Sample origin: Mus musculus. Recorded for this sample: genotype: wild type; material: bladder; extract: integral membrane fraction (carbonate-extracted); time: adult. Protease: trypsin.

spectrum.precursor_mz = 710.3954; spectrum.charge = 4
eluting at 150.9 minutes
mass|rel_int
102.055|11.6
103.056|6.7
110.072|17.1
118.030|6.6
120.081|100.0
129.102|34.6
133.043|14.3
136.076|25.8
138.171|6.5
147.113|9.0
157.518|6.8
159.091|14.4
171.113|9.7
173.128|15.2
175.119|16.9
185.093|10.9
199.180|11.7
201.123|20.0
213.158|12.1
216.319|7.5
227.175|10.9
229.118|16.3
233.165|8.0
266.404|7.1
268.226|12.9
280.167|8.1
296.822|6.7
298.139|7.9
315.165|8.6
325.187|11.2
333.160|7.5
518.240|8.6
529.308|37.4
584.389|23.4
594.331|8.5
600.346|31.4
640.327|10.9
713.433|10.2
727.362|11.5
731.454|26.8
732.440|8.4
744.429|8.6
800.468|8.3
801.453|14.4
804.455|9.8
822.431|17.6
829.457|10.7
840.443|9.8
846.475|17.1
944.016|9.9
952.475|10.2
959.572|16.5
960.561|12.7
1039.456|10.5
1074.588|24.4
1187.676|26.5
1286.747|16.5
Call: SPINVESLLDGLNSLVLDLDFPALRK (0.90)
Chemical formula: C128H212N32O40 | Error: -0.5 ppm | Cleavages seen: 12 of 25 | Protein's organism: Mus musculus | Neutral mass: 2837.552 Da
Peak assignments: 102.055 imm. E, 120.081 imm. F, 129.102 y1-H2O, 147.113 y1, 185.093 b2, 280.167 b3-H2O, 315.165 internal-LNS, 325.187 internal-PIN, 584.389 y5, 640.327 b6, 727.362 b7, 731.454 y6, 822.431 b8-H2O, 829.457 y7-NH3, 840.443 b8, 846.475 y7, 959.572 y8, 1074.588 y9, 1187.676 y10, 1286.747 y11